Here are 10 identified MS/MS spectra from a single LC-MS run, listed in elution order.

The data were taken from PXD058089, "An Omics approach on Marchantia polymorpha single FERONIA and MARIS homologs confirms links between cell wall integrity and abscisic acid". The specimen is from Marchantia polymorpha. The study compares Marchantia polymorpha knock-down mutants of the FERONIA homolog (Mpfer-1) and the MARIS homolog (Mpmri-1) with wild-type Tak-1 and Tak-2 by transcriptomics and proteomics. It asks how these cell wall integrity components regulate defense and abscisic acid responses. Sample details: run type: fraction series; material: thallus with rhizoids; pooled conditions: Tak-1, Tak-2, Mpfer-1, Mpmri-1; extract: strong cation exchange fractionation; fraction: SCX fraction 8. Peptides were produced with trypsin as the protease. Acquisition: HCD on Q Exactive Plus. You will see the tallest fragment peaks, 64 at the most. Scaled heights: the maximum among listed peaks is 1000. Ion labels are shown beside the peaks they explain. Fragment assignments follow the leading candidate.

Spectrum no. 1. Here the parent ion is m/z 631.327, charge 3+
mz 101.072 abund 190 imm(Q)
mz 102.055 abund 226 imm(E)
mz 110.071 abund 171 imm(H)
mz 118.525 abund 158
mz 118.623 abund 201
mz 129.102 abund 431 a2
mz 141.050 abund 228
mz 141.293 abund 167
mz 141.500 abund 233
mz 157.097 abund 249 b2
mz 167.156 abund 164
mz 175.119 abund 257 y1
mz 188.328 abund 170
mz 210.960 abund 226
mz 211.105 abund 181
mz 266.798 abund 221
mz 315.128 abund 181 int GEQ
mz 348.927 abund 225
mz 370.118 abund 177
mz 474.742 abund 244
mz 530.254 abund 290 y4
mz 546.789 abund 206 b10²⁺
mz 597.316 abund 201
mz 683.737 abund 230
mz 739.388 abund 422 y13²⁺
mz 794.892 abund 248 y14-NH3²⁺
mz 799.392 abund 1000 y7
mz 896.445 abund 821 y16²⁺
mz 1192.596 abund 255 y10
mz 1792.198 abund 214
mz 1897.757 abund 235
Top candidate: VGEQSVVHKQPATPEER selected as M+1
Reliability: 90%
Formula: C80H131N25O28
Share of listed intensity explained: 59%
Protein match: Metallo-beta-lactamase domain-containing protein (AXG93_3810s1350, A0A176VCS2)
Location: 88-104
Observed mass: 1890.959 Da (M+1 peak)

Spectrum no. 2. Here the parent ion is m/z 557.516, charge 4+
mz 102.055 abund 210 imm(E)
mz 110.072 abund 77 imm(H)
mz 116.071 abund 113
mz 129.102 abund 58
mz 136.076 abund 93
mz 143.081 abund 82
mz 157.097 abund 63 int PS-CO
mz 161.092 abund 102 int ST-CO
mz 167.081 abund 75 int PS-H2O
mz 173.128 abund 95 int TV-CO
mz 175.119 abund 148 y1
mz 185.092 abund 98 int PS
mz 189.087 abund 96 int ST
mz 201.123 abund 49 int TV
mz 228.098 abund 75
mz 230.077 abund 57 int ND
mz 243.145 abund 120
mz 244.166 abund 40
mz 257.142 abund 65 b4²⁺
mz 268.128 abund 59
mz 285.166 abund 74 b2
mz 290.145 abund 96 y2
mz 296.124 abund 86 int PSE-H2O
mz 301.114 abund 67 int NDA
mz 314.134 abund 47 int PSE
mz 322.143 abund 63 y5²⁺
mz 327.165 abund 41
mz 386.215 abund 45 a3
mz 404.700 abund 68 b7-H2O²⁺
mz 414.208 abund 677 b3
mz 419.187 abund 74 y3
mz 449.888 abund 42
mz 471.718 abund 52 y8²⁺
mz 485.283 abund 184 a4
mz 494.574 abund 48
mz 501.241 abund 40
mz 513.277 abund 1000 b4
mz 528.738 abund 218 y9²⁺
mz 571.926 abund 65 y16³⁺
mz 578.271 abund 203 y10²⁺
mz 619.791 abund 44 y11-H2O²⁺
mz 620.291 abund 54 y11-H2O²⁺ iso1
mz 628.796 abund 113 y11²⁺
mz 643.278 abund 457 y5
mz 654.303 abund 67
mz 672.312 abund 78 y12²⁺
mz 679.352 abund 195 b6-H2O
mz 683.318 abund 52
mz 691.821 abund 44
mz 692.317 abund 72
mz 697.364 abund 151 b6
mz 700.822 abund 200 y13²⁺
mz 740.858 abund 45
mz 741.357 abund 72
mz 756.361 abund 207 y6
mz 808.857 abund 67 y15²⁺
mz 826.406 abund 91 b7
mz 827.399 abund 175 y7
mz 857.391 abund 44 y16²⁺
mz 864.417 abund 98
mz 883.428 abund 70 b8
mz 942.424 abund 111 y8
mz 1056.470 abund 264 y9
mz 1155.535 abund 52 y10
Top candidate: RQEVPSEGSTVNDAISHEDR selected as M+1
Reliability: 99%
Formula: C89H144N30O37
Share of listed intensity explained: 84%
Protein match: starch synthase (AXG93_4085s1320, A0A176WHZ6)
Location: 112-131
Observed mass: 2226.035 Da (M+1 peak)

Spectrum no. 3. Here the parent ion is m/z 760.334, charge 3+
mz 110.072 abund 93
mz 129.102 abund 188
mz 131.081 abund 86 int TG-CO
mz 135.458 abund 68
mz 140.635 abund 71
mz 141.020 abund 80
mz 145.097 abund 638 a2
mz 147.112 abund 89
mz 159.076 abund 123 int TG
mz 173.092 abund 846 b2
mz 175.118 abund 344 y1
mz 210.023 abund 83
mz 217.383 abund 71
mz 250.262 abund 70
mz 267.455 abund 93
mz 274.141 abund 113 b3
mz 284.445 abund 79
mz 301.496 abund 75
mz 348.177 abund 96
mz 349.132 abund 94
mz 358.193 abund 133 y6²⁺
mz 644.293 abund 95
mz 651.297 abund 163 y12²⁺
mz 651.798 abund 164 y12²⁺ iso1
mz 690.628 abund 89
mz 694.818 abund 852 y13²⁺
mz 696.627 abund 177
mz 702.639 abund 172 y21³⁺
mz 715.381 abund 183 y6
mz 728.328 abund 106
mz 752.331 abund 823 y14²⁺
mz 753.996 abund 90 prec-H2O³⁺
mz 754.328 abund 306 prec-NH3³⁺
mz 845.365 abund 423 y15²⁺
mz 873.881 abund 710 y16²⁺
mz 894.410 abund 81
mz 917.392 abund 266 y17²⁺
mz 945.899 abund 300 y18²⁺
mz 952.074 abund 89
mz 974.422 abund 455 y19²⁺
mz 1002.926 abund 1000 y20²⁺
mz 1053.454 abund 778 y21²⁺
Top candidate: TATGGGSGWDSGGGNWDRPSAER selected as M+1
Reliability: 99%
Formula: C93H136N32O36
Share of listed intensity explained: 83%
Protein match: S1 motif domain-containing protein (AXG93_4448s1170, A0A176VE59)
Location: 1660-1682
Observed mass: 2277.980 Da (M+1 peak)

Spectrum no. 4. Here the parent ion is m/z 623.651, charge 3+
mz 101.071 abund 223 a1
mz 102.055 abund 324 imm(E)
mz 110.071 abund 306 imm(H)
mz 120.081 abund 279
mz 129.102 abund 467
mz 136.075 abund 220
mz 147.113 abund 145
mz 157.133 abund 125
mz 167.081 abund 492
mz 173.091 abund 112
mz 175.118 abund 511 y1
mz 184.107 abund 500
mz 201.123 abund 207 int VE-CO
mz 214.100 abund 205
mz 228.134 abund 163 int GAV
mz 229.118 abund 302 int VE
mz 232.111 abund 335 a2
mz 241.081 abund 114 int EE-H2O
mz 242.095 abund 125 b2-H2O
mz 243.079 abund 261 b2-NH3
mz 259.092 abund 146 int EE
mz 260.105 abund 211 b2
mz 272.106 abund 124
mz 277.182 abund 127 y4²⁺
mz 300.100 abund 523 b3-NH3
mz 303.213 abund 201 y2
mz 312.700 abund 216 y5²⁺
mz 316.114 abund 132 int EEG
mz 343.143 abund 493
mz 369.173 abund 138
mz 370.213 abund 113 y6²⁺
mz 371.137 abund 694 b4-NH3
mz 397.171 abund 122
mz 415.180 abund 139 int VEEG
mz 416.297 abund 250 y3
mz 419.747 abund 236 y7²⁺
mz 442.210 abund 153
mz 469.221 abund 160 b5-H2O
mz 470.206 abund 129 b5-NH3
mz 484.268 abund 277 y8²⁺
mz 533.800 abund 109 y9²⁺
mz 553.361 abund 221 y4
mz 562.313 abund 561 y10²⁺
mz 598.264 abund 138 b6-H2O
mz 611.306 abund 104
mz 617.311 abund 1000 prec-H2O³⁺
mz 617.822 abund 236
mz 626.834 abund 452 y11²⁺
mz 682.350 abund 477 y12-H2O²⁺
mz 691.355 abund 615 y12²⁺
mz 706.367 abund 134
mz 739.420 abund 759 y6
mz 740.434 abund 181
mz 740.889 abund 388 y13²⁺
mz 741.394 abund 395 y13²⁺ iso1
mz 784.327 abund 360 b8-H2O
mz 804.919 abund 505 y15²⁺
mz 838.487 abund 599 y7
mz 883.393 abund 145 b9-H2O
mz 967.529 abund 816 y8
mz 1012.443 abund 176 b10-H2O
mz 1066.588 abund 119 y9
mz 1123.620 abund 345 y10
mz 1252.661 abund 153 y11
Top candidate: QMGAVEEGVEVDAHIKR selected as M+1
Reliability: 99%
Formula: C78H130N24O27S
Share of listed intensity explained: 78%
Protein match: acetyl-CoA carboxytransferase (AXG93_223s1210, A0A176W7B8)
Location: 523-539
Observed mass: 1867.931 Da (M+1 peak)

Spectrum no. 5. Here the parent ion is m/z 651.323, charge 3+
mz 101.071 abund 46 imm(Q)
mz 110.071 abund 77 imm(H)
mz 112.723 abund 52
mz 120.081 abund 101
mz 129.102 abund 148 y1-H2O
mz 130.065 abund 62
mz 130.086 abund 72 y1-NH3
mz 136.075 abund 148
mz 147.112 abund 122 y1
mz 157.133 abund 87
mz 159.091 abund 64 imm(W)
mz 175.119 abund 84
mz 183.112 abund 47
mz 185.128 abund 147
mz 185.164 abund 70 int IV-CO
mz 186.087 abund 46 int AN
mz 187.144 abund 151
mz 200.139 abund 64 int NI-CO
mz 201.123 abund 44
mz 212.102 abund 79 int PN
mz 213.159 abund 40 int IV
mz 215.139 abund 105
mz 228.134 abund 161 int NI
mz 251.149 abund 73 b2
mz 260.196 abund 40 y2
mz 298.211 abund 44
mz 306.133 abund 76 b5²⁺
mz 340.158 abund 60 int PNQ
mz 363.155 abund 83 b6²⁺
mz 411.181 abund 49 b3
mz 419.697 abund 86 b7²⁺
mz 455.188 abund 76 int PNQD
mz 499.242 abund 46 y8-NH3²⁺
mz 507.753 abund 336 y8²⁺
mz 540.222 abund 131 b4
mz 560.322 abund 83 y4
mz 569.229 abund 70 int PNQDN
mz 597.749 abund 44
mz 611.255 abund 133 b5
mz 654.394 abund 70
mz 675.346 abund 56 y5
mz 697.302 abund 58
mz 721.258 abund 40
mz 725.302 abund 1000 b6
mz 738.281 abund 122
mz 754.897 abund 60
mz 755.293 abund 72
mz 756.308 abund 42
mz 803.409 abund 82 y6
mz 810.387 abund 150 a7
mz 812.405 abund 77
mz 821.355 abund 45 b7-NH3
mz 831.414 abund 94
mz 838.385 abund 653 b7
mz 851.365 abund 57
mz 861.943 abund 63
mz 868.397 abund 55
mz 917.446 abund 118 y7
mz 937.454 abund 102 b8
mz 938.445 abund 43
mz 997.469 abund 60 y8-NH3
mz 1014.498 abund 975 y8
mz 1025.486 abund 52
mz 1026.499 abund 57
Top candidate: HLC[+57.0215]EANIVPNQDNWIK selected as M+1
Reliability: 99%
Formula: C85H131N25O26S
Share of listed intensity explained: 73%
Observed mass: 1950.947 Da (M+1 peak)

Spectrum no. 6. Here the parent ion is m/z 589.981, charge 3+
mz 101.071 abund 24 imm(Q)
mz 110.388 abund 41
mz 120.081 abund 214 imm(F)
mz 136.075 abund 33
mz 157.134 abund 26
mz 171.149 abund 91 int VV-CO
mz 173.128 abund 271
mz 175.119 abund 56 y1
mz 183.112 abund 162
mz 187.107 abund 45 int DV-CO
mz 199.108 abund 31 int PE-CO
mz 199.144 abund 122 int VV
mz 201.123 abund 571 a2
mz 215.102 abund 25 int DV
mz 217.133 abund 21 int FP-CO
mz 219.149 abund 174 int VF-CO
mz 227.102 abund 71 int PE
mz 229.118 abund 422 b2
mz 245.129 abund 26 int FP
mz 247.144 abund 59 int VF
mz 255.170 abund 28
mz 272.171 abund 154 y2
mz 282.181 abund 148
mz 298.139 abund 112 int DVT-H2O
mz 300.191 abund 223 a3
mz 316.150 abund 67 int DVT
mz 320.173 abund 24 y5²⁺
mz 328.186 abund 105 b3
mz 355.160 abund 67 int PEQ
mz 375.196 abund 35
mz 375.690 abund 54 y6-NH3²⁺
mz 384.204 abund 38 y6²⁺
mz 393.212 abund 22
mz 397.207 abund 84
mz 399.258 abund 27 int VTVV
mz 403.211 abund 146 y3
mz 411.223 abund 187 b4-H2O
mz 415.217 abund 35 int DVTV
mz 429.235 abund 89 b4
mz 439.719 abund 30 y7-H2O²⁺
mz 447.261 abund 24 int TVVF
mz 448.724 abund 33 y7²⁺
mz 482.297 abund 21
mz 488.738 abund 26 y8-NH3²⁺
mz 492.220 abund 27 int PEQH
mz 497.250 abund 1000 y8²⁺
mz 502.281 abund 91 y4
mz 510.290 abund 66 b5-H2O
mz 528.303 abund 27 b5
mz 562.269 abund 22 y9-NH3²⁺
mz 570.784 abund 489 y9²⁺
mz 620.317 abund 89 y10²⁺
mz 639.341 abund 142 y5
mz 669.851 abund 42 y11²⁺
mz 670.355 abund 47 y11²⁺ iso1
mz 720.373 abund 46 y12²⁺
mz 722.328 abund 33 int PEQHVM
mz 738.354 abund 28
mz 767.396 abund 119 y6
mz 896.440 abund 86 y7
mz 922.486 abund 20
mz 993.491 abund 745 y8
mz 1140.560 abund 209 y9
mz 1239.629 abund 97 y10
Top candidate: LDVTVVFPEQHVMPR selected as M+1
Reliability: 99%
Formula: C80H127N21O22S
Share of listed intensity explained: 88%
Observed mass: 1766.921 Da (M+1 peak)

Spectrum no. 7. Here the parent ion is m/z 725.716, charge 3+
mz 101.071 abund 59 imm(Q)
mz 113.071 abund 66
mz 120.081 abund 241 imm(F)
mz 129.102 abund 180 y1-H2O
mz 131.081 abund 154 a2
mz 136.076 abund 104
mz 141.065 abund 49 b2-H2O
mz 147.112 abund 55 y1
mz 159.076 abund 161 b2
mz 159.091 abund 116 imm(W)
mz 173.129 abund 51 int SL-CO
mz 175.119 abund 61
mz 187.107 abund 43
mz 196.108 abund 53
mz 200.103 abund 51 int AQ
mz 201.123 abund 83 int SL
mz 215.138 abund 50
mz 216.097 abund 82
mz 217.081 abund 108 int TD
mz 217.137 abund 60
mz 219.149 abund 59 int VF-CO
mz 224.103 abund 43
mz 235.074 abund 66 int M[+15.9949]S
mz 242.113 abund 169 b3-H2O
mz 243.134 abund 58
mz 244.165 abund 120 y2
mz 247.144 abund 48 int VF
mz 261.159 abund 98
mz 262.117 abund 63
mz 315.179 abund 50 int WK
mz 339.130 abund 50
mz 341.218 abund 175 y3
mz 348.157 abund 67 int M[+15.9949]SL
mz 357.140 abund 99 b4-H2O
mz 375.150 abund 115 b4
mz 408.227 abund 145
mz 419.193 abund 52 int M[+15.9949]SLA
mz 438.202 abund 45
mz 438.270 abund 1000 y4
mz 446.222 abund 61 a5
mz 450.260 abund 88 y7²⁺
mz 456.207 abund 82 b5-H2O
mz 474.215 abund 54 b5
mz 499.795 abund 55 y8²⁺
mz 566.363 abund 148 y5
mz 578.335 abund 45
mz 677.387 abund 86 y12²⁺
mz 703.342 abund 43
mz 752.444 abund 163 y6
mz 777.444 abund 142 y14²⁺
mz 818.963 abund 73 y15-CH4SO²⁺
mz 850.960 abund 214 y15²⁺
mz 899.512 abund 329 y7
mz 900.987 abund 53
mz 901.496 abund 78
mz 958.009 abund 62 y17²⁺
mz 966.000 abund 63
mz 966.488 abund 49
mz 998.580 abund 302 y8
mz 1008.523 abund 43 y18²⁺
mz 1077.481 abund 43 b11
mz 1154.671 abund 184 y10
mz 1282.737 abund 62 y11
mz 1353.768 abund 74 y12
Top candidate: GTTDVM[+15.9949]SLAQGVVFWKPPPK selected as M+1
Reliability: 99%
Formula: C100H156N24O28S
Share of listed intensity explained: 81%
Protein match: Aminotransferase class I/classII large domain-containing protein (AXG93_1508s1070, A0A176WCJ0)
Location: 81-100
Observed mass: 2174.126 Da (M+1 peak)

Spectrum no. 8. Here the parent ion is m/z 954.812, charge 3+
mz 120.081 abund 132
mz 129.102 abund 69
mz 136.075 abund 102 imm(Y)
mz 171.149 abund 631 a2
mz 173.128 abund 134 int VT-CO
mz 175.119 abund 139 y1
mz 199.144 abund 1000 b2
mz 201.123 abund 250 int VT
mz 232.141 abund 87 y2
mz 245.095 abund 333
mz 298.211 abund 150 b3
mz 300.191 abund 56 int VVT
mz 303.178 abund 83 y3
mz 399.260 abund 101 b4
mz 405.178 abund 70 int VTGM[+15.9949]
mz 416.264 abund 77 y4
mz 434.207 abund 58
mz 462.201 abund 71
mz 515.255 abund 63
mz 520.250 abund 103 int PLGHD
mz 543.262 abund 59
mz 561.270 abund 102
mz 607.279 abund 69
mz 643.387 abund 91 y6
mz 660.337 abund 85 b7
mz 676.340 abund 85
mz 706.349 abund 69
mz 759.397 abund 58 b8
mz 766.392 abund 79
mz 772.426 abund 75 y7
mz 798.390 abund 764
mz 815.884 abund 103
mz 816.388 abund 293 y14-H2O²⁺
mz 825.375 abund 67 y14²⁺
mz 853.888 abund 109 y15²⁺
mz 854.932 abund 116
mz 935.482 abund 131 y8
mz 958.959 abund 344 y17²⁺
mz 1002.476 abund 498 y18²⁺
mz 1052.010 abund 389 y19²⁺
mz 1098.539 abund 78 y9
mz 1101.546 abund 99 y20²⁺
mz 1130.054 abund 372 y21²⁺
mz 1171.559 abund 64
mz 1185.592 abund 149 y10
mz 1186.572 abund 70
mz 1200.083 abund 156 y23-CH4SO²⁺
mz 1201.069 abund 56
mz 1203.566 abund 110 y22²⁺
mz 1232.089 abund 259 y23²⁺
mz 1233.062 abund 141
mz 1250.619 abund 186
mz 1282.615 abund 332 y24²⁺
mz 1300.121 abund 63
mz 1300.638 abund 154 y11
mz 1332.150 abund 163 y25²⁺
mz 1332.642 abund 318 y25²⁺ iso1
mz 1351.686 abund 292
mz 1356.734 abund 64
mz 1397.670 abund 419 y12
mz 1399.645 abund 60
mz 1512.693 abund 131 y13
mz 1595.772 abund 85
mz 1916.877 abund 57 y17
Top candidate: VVVTGM[+15.9949]GVVSPLGHDPDSYYENLLAGR selected as M+1
Reliability: 99%
Formula: C126H197N33O41S
Share of listed intensity explained: 71%
Observed mass: 2861.414 Da (M+1 peak)

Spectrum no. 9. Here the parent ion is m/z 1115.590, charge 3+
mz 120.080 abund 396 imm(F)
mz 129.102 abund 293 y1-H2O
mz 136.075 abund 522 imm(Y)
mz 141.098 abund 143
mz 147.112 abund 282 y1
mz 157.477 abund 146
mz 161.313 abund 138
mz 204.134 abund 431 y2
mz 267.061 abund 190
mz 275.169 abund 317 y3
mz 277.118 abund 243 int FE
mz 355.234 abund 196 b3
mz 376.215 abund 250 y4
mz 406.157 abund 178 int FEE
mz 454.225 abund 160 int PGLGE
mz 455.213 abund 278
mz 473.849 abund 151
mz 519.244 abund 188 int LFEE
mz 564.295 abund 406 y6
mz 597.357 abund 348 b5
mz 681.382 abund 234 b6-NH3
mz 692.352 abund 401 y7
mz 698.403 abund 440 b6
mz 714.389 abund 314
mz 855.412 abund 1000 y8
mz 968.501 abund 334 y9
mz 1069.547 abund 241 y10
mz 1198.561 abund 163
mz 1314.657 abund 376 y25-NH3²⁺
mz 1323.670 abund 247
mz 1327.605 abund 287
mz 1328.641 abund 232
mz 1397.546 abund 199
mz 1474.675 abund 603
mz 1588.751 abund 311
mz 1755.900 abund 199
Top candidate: QLLLETPGLGEYISGAILFEETLYQSTTAGK selected as M+2
Reliability: 90%
Formula: C152H240N34O50
Share of listed intensity explained: 67%
Observed mass: 3343.748 Da (M+2 peak)

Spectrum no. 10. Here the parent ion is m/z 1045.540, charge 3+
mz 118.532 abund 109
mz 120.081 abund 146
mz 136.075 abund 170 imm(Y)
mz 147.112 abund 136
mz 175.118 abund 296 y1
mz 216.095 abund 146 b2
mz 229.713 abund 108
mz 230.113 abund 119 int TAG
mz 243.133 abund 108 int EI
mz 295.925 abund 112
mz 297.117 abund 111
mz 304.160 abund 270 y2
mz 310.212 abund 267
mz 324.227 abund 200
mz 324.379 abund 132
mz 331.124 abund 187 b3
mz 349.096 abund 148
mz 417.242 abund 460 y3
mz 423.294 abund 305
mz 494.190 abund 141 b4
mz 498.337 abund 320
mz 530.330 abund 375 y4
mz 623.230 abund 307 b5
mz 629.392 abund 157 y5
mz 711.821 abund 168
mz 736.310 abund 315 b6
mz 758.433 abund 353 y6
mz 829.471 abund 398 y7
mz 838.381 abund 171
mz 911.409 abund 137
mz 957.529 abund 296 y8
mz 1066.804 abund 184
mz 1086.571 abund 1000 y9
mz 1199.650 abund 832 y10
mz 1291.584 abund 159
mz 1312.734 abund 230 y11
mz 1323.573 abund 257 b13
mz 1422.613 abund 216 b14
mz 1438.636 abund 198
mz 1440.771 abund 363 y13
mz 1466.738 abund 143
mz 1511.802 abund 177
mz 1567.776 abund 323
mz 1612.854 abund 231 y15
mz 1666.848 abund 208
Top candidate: SQDYEIGDGTTGVVVTAGALLEQAEVLLER selected as M+1
Reliability: 99%
Formula: C135H221N35O50
Share of listed intensity explained: 65%
Protein match: T-complex protein 1 subunit epsilon (AXG93_392s1240, A0A176WSJ9)
Location: 93-122
Observed mass: 3133.598 Da (M+1 peak)